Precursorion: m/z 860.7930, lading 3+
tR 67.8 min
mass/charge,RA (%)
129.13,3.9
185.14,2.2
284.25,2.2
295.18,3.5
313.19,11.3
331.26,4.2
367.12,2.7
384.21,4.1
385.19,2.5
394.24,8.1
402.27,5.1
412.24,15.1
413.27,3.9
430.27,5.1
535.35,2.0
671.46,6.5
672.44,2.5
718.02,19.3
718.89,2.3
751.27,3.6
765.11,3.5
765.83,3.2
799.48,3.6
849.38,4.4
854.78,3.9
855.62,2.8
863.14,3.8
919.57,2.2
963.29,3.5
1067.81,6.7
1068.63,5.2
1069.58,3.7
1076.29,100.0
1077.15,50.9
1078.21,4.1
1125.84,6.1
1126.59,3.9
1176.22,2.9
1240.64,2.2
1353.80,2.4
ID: AGTTVPESIHSFIGDGLVKPEALNK
Confidence: firm, 99%
PTMs: none | Molecular formula: C115H186N30O37 | Monoisotopic mass: 2579.3595 Da | Precursor error: -0.9 ppm | Bonds covered: 10 of 24 | Measured neutral mass: 2579.357 Da | Residues whose order the peaks leave open: A1-T3, P6-E7, H10-F12, G14-V18, P20-K25
Interpreted peaks:
ion	m/z
y(6)	671.46
y(7)	799.48
y(12)	1240.64
y(13)	1353.80
y(16)++	863.14
y(17)++	919.57
y(18)++	963.29
y(20)++	1076.29
y(20)+++	718.02
y(21)++	1125.84
y(22)++	1176.22
b(4)	331.26
b(5)	430.27
b(4)-H2O	313.19
b(5)-H2O	412.24
a(5)	402.27
b(5)-H2O isotope	413.27
y(6) isotope	672.44

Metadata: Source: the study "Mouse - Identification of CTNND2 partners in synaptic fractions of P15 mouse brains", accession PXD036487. Sample origin: Mus musculus. Sample conditions: strain: Swiss; material: brain synaptic membrane fraction; time: postnatal day 15. The proteins underwent trypsin digestion. These are HCD spectra acquired on Orbitrap Fusion. Fragment tolerance: 0.5 m/z.